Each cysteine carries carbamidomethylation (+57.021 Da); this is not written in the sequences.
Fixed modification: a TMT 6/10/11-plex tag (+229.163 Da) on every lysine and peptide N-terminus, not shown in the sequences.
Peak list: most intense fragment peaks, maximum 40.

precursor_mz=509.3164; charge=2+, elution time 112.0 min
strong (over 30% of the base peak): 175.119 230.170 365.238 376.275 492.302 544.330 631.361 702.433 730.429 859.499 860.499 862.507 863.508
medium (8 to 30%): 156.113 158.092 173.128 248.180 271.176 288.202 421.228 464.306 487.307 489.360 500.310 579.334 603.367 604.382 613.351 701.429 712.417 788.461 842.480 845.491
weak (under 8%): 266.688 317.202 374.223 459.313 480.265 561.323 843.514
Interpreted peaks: 175.119 -> y1, 288.202 -> y2, 701.429 -> y7, 317.202 -> b1, 374.223 -> b2, 487.307 -> b3, 544.330 -> b4, 631.361 -> b5, 730.429 -> b6, 843.514 -> b7, 158.092 -> y1-NH3, 271.176 -> y2-NH3, 613.351 -> b5-H2O, 712.417 -> b6-H2O, 459.313 -> a3, 603.367 -> a5, 702.433 -> a6, 500.310 -> precursor-H2O 2+, 230.170 -> whole tag
Proposed peptide: SGLGSVLR
Est. probability: 0.99
Next best: nothing close
Modified residues: only the fixed ones | Chemical formula: C41[13C]4H81N12[15N]O13 | Monoisotopic mass: 1016.6181 Da | Precursor mass error: +0.1 ppm | Intensity explained: 53% | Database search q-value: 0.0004 | From protein: GRIP1-associated protein 1 (GRIPAP1, Q4V328) | Location: 771-778 | Organism: Homo sapiens | Measured neutral mass: 1016.618 Da

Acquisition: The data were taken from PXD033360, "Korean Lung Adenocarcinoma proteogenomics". The sample was taken from Homo sapiens. Cryo-pulverized tissue lysed in 8 M urea, reduced, alkylated, LysC/trypsin digested, TMT 10-plex labelled, high-pH reversed-phase fractionated (24 fractions), nanoLC C18 50 cm, 180 min gradient, Q Exactive DDA HCD. Sample conditions: material: lung tissue; clinical group: never-smoker lung adenocarcinoma without EGFR or ALK alteration; extract: tryptic peptides, high-pH reversed-phase fraction, global proteome; fraction: 5. The peptides come from proteins digested with trypsin. Mass spectrometer: Q Exactive. Fragmentation method: HCD.